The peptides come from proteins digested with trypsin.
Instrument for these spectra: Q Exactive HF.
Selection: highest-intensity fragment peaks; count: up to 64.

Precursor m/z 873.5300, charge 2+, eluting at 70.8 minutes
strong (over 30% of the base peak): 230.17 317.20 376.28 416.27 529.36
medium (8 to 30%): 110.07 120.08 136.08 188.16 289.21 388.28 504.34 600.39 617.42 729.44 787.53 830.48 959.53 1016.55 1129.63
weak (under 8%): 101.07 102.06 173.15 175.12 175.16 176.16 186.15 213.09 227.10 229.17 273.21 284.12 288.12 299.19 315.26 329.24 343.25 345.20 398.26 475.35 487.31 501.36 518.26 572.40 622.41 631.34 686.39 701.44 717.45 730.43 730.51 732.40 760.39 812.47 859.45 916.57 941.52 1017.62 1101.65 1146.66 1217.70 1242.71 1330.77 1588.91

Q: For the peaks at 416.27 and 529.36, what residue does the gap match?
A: That is a gap of 113.09, so it matches leucine or isoleucine (L/I) (residue mass 113.08).

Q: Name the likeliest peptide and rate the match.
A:
* (+229.16)-SVLAETEGILQK(+229.16) | 99%

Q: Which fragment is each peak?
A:
imm(Q): 101.07
imm(E): 102.06
whole tag: 230.17
int TEG: 288.12
a1: 289.21
b1: 317.20
y1: 376.28
a2: 388.28
b2-H2O: 398.26
b2: 416.27
y2-NH3: 487.31
a3: 501.36
y2: 504.34
b3: 529.36
a4: 572.40
b4: 600.39
y3: 617.42
a5: 701.44
b5: 729.44
y4: 730.51
y5: 787.53
b6-H2O: 812.47
b6: 830.48
y6: 916.57
b7-H2O: 941.52
b7: 959.53
b8: 1016.55
y7: 1017.62
b9: 1129.63
y8: 1146.66
y9: 1217.70
b10: 1242.71
y10: 1330.77

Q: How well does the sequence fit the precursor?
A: The theoretical m/z is 873.5243, which gives an error of +6.5 ppm.